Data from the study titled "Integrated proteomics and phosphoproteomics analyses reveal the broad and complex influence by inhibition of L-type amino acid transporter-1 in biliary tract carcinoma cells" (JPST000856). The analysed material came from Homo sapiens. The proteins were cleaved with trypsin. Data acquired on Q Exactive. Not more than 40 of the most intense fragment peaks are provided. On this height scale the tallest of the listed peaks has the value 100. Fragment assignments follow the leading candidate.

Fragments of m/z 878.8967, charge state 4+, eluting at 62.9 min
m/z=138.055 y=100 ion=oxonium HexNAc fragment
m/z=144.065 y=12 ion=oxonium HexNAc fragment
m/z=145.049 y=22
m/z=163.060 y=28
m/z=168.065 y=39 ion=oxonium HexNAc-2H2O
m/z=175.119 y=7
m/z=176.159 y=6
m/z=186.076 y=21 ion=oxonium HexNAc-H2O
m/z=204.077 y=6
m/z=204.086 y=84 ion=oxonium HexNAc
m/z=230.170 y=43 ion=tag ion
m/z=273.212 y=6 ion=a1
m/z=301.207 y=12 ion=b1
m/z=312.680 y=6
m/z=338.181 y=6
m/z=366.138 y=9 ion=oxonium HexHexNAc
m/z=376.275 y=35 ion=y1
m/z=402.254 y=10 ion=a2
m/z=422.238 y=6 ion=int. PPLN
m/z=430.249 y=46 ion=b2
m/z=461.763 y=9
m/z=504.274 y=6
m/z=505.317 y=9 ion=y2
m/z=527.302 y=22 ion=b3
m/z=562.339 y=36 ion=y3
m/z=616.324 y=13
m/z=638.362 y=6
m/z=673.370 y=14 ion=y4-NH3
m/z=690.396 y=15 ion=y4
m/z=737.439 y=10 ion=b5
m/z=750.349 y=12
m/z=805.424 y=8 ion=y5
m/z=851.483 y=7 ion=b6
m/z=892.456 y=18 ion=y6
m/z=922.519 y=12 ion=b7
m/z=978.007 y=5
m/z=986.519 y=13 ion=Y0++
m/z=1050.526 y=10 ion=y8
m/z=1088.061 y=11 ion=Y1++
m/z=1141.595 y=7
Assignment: (tmt)-AEPPLN(HexNAc2Hex7)ASASDQGEK(tmt) - fairly high
Bond coverage: 12 of 14 | Protein match: Hypoxia up-regulated protein 1 (HYOU1, Q9Y4L1) | Location: 926-940 | Residues whose order the peaks leave open: P4-L5, S8-A9